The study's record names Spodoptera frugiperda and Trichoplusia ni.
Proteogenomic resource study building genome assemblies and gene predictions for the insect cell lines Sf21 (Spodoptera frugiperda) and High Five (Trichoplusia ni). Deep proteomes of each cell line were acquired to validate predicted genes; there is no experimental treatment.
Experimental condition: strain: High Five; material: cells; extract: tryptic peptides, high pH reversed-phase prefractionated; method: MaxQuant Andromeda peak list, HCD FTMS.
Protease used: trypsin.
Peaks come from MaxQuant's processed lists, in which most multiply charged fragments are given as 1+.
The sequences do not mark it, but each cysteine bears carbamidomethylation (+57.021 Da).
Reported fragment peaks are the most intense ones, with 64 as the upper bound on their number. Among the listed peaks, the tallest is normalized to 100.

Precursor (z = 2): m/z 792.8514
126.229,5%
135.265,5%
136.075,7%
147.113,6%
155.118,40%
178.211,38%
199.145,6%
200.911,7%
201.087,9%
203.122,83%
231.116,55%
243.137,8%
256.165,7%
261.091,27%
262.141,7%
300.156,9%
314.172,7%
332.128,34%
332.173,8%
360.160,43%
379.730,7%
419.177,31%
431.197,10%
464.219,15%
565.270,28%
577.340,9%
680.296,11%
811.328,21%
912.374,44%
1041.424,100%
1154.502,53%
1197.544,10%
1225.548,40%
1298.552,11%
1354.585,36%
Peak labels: {"147.113": "y1 +K", "262.141": "y2 +D", "464.219": "y4 +MA", "565.270": "y5 +T", "680.296": "y6 +D", "811.328": "y7 +M", "912.374": "y8 +T", "1041.424": "y9 +E", "1154.502": "y10 +I", "1225.548": "y11 +A", "1354.585": "y12 +E", "231.116": "b2 +VM", "360.160": "b3 +E", "431.197": "b4 +A", "203.122": "a2", "201.087": "internal-EA", "261.091": "internal-ME", "314.172": "internal-EAI", "332.128": "internal-MEA"}
Best hit: VMEAIETMDTMADK 99%
Formula: C64H109N15O25S3; Precursor error: +0.1 ppm; Matched intensity: 75%; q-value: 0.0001; Residues whose order the peaks leave open: V1-M2, M11-A12